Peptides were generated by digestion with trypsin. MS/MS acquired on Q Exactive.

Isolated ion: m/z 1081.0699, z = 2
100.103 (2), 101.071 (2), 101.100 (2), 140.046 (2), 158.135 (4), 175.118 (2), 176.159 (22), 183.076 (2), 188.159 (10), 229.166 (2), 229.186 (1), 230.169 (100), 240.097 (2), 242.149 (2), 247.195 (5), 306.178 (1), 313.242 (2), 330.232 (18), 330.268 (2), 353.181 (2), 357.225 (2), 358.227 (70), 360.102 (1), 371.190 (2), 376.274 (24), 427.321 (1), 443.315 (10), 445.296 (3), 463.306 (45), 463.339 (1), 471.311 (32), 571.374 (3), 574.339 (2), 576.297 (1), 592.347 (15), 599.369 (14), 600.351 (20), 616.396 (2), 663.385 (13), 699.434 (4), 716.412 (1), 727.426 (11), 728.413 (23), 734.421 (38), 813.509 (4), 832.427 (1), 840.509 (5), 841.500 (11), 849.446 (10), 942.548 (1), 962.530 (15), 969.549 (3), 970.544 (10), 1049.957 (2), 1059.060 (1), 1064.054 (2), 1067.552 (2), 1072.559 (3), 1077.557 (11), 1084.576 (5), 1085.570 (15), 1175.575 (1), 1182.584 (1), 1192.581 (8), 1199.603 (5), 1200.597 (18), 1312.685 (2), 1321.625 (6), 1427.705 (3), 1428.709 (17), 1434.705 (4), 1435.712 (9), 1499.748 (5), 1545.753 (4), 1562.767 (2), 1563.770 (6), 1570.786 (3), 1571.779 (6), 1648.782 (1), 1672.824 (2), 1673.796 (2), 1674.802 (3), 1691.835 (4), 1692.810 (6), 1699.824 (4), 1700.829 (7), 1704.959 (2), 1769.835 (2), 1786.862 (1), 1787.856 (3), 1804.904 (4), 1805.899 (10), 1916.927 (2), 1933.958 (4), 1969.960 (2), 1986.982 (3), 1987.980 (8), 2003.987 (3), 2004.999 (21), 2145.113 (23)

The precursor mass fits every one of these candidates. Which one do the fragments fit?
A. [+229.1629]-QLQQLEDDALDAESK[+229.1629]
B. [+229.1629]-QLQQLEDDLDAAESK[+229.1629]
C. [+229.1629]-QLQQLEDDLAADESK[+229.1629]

(B)

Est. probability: 99%
Fragment assignments:
230.169  tag ion
358.227  b1
463.306  y2
734.421  y5
471.311  b2
376.274  y1
330.232  a1
962.530  y7
592.347  y3
599.369  b3
663.385  y4
727.426  b4
1077.557  y8
443.315  a2
849.446  y6
1192.581  y9
1321.625  y10
1084.576  b7
840.509  b5
1199.603  b8
1434.705  y11
1545.753  y12-NH3
699.434  a4
571.374  a3
1427.705  b10
969.549  b6
445.296  y2-H2O
1072.559  parent-NH3^2
242.149  LQ internal
574.339  y3-H2O
371.190  QLE internal
1672.824  y13-H2O
1067.552  b7-NH3
1562.767  y12
353.181  QLE-H2O internal
1312.685  b9
1673.796  y13-NH3
101.071  imm(Q)
716.412  y5-H2O
1182.584  b8-NH3
832.427  y6-NH3
360.102  EDD internal